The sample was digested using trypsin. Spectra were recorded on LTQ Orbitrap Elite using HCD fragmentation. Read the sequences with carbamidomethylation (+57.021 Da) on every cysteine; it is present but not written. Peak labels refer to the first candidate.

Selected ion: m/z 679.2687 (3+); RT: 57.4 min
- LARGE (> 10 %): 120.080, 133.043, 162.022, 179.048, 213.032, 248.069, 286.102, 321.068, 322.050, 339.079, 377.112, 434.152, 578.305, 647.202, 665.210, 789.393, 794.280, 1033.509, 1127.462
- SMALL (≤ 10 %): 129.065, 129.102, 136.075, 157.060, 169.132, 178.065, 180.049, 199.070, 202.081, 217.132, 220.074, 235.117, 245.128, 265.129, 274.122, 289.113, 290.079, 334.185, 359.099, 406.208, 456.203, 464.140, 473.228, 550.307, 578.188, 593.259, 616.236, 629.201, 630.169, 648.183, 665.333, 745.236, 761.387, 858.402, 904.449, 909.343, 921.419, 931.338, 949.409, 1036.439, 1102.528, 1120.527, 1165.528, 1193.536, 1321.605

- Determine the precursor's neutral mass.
  By the relation M = (m/z − 1.00728) × 3, M is 2034.784 Da.

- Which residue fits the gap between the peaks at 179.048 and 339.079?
  Between the peaks lies a gap of 160.031, matching cysteine (C) with carbamidomethylation, for which the residue mass is 160.031.

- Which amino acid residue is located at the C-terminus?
  Cysteine (C).

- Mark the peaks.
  {"179.048": "y1+", "339.079": "y2+", "794.280": "y7+", "931.338": "y8+", "1127.462": "y10+", "248.069": "b2+", "377.112": "b3+", "464.140": "b4+", "578.188": "b5+", "909.343": "b8+", "321.068": "y2-H2O+", "359.099": "b3-H2O+", "647.202": "b6-H2O+", "220.074": "a2+", "202.081": "SN internal", "217.132": "PF-CO internal", "235.117": "HP internal", "245.128": "PF internal", "289.113": "SNS internal", "290.079": "CE internal", "334.185": "PVH internal", "578.305": "PFPVH internal", "616.236": "PGTAEC internal", "120.080": "immonium F", "133.043": "immonium C(cam)"}

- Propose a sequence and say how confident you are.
    SCESNSPFPVHPGTAECC (confidence 99%)

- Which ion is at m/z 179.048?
  m/z 179.048 corresponds to y1+, i.e. the last residue (C), charge 1+.

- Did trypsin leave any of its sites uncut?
  No.